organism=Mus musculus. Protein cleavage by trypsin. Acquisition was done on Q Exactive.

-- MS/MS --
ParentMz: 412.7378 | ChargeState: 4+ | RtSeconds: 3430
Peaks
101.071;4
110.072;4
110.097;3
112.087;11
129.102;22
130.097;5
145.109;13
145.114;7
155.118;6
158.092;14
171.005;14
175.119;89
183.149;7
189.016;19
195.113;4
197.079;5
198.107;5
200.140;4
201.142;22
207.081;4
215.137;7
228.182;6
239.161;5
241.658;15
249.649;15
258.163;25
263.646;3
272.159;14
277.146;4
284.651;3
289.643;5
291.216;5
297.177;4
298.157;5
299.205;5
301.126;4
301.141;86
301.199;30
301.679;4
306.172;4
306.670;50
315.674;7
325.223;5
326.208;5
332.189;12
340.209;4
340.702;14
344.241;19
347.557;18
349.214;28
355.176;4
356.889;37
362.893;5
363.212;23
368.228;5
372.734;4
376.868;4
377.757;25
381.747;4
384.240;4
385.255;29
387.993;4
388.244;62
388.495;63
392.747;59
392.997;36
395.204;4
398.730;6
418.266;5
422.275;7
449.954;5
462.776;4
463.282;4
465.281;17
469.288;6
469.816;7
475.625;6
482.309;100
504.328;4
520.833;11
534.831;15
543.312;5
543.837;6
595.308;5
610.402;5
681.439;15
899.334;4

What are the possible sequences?
- [+144.1021]-RQNS[+79.9663]LAK[+144.1021]PPLR - 0.99

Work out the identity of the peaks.
Imm-Q	101.07
Imm-R-NH3	112.09
cleaved tag	145.11
y1-NH3	158.09
y1	175.12
b2++	215.14
y4++	241.66
b3-NH3++	263.65
b3++	272.16
b4-H3PO4++	306.67
b5-H3PO4++	363.21
y3-NH3	368.23
y5++	377.76
y3	385.26
parent-H3PO4++++	388.24
parent-H3PO4++++ M+1	388.50
b6-H3PO4++	398.73
y4-NH3	465.28
y7++	469.82
y4	482.31
y8-H3PO4++	504.33
b7-H3PO4++	534.83
b3	543.31

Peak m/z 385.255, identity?
m/z 385.255 corresponds to y3, i.e. the last 3 residues (PLR), charge 1+.

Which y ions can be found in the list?
y1, y3, y4, y5 and y7.

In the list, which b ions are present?
b2 and b3.

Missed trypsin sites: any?
After R1; 1 in total.